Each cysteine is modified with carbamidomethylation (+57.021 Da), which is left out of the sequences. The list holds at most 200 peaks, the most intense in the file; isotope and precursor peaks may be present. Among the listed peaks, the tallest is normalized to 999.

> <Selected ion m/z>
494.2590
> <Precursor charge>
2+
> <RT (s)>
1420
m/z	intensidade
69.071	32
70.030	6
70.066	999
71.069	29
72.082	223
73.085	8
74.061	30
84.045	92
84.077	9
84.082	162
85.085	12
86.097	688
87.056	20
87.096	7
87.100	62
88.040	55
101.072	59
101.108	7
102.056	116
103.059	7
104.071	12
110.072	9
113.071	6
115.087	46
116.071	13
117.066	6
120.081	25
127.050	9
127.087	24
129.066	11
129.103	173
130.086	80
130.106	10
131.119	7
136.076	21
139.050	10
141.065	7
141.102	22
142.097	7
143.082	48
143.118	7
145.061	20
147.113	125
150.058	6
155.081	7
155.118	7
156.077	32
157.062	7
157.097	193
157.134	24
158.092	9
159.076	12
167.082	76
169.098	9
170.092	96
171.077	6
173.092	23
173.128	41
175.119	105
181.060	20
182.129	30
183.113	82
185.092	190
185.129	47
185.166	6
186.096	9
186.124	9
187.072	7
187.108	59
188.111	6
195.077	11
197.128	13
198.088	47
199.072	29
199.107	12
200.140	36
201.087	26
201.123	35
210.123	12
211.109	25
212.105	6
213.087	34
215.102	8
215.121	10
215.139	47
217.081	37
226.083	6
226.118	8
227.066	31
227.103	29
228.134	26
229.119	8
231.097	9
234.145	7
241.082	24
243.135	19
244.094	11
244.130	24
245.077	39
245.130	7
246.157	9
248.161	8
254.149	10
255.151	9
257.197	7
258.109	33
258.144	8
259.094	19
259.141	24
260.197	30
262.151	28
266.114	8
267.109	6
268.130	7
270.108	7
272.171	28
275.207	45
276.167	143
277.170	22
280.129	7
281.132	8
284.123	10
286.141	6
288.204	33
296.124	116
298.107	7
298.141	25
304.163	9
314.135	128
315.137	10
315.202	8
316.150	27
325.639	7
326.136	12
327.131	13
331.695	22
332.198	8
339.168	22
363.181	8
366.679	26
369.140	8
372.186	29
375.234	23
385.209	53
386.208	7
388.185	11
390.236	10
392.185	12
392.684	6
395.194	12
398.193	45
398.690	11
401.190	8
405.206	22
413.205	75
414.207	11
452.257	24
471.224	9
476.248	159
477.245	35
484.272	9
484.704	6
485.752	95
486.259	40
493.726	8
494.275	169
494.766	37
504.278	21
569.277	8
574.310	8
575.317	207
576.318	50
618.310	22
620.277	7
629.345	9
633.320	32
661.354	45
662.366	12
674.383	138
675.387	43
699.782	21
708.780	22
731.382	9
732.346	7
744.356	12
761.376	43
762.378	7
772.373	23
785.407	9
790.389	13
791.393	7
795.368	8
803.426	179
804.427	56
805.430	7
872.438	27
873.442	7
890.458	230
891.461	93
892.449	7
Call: PSQ(deam)VVAETR [very strong, 99%]
Mods: deamidation on Q3
Chemical formula: C41H70N12O16
Calculated mass: 986.5033 Da
Cleavages seen: 8 of 8
Source protein: Elongation factor 2 (EEF2, P13639)
Location: 831-839
Species: Homo sapiens
Stretches of unproven order: none
Peaks accounted for:
immonium P	70.066
y(8)	890.458
immonium V	72.082
y(5)	575.317
a(2)	157.097
b(2)	185.092
y(7)	803.426
y(4)	476.248
y(2)	276.167
y(6)	674.383
b(3)	314.135
immonium E	102.056
b(3)-H2O	296.124
y(1)	175.119
y(8) 13C	891.461
immonium E-H2O	84.045
b(2)-H2O	167.082
b(4)	413.205
y(7) 13C	804.427
a(4)	385.209
y(5) 13C	576.318
y(6) 13C	675.387
int. SQ(deam)	217.081
int. Q(deam)V-CO	201.123
int. ET-H2O	213.087
immonium T	74.061
immonium P 13C	71.069
int. SQ(deam)-H2O	199.072
int. SQ(deam)V	316.150
int. AE	201.087
int. SQ(deam)V-H2O	298.141
y(2)-NH3	259.141
int. AE-CO	173.092
y(3)	405.206
y(2) 13C	277.170
b(4)-H2O	395.194
y(3)-NH3	388.185
b(4) 13C	414.207
b(3) 13C	315.137
b(2) 13C	186.096
int. ET	231.097
y(1)-NH3	158.092
int. Q(deam)V	229.119
immonium V 13C	73.085
immonium E 13C	103.059
y(7) 13C2	805.430
a(3)	286.141

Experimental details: In terms of species, the sample is from Homo sapiens. Proteomic profiling of human erythropoiesis, with erythroid cells differentiated in culture from umbilical cord blood progenitors and sampled at seven stages of differentiation. Proteins were quantified label-free across the differentiation time course. Sample details: material: cord blood-derived erythroid cells; method: label-free, Q Exactive. Cleaved with trypsin. Peptide fragmentation: HCD.